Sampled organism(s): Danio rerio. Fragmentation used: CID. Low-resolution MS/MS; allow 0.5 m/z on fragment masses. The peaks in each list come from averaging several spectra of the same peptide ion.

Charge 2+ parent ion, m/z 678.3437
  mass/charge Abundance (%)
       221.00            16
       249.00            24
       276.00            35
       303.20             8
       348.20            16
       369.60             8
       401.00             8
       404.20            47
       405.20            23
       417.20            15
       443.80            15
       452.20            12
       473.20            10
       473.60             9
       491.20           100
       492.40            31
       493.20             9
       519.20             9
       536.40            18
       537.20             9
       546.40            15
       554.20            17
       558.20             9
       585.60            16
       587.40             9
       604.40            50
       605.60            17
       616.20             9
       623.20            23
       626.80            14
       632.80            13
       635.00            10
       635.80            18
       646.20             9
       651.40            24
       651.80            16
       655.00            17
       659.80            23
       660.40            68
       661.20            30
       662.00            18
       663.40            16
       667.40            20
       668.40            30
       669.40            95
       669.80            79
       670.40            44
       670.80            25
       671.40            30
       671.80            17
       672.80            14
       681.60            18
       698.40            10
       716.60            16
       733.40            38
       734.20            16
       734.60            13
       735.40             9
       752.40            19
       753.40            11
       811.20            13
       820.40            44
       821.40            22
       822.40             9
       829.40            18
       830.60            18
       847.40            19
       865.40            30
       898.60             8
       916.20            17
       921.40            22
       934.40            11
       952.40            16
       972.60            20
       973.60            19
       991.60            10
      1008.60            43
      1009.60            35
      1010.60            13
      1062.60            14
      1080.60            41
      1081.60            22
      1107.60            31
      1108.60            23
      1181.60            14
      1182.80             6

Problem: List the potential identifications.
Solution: TFVSTSEISQTR
Confidence: very strong

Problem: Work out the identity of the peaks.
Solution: 491.20: y(4) | 669.40: precursor-H2O++ | 604.40: y(5) | 404.20: y(3) | 820.40: y(7) | 1008.60: y(9) | 1080.60: b(10) | 733.40: y(6) | 1009.60: y(9) iso1 | 276.00: y(2) | 492.40: y(4) iso1 | 1107.60: y(10) | 865.40: b(8) | 249.00: b(2) | 1108.60: y(10) iso1 | 623.20: b(6) | 1081.60: b(10) iso1 | 921.40: y(8) | 821.40: y(7) iso1 | 847.40: b(8)-H2O | 752.40: b(7) | 536.40: b(5) | 605.60: y(5) iso1 | 348.20: b(3) | 221.00: a(2) | 952.40: b(9) | 417.20: b(4)-H2O | 1181.60: b(11) | 753.40: b(7) iso1 | 934.40: b(9)-H2O | 473.20: y(4)-H2O

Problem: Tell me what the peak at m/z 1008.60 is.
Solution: Peak at m/z 1008.60, assigned y(9): the last 9 residues (STSEISQTR), charge 1+.

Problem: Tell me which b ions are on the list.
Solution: b2, b3, b5, b6, b7, b8, b9, b10 and b11.